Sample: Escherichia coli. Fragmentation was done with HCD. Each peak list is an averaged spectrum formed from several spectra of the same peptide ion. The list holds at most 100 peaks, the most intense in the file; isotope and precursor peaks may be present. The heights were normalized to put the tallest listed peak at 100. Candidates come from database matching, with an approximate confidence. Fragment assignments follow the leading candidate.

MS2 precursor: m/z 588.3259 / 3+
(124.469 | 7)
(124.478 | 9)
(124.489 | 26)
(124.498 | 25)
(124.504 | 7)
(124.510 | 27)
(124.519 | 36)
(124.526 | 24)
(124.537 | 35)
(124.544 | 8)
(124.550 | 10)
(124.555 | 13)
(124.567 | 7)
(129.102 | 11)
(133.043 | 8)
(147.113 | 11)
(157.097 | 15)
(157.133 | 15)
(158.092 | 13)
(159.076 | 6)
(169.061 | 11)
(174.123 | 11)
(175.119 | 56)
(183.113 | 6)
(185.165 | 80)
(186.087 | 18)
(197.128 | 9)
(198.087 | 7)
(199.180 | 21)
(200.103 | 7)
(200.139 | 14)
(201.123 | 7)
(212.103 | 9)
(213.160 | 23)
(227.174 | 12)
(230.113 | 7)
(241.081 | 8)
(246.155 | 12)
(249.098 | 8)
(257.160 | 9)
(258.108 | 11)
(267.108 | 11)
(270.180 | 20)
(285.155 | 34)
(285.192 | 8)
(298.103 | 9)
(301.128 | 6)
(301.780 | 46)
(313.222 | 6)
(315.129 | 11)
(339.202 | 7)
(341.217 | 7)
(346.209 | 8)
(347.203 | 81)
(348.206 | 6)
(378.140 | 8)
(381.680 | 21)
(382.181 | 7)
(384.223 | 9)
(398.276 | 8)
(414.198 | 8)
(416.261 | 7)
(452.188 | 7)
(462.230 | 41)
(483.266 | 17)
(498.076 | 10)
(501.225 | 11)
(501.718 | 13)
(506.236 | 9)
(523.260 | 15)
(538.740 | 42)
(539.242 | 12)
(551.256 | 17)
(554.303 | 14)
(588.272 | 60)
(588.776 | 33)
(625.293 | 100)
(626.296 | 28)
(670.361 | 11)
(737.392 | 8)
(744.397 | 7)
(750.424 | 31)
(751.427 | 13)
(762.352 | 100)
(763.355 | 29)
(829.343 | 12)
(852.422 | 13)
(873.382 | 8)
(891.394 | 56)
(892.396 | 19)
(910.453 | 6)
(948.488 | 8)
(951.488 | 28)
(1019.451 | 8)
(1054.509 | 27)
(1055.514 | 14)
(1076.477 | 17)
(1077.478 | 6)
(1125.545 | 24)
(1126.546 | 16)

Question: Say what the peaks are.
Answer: y1 147.113 | y3 346.209 | y4 483.266 | y5 554.303 | y7 750.424 | y8 910.453 | y10 1054.509 | y11 1125.545 | b2 213.160 | b3 270.180 | b4 341.217 | y1-H2O 129.102 | y2-H2O 257.160 | a2 185.165 | a4 313.222 | imm(C(cam)) 133.043 | y7 iso1 751.427 | y10 iso1 1055.514 | y11 iso1 1126.546

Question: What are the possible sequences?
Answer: VIGALALAGSC[+57.0215]PVAHAQK (confidence 0.99)

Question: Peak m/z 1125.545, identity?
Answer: That's y11 at m/z 1125.545, in other words the last 11 residues (AGSCPVAHAQK), charge 1+.

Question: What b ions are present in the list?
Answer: b2, b3 and b4.